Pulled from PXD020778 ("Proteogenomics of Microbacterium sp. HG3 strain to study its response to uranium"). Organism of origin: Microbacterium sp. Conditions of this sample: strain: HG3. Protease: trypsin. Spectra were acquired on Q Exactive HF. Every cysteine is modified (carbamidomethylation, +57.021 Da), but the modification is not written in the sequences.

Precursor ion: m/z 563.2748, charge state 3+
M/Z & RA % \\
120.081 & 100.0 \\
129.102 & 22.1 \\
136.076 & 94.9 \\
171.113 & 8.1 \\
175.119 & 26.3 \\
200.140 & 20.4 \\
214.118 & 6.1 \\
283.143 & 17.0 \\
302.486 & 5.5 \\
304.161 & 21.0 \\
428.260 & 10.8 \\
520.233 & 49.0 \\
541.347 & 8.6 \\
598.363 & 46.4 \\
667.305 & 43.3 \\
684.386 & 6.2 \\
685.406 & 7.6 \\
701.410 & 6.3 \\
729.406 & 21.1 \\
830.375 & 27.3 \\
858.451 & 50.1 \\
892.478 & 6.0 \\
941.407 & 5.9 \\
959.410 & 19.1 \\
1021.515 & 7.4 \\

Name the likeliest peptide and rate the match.
RGTLLGMEYFSEER
Match probability: 0.99

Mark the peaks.
| m/z | ion |
|---|---|
| 175.119 | y1 |
| 304.161 | y2 |
| 520.233 | y4 |
| 667.305 | y5 |
| 830.375 | y6 |
| 959.410 | y7 |
| 428.260 | b4 |
| 541.347 | b5 |
| 598.363 | b6 |
| 729.406 | b7 |
| 858.451 | b8 |
| 1021.515 | b9 |
| 941.407 | y7-H2O |
| 701.410 | a7 |
| 171.113 | internal LG |
| 120.081 | F immonium |
| 136.076 | Y immonium |

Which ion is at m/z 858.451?
The ion observed at m/z 858.451 is b8. It represents the first 8 residues (RGTLLGME), charge 1+.

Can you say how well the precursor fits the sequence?
theoretical_mz=563.2751; error=-0.6 ppm.

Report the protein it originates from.
Elongation factor 4 (lepA, A0AAJ5VDQ4, Microbacterium maritypicum), residues 440 to 453.

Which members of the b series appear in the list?
b4, b5, b6, b7, b8 and b9.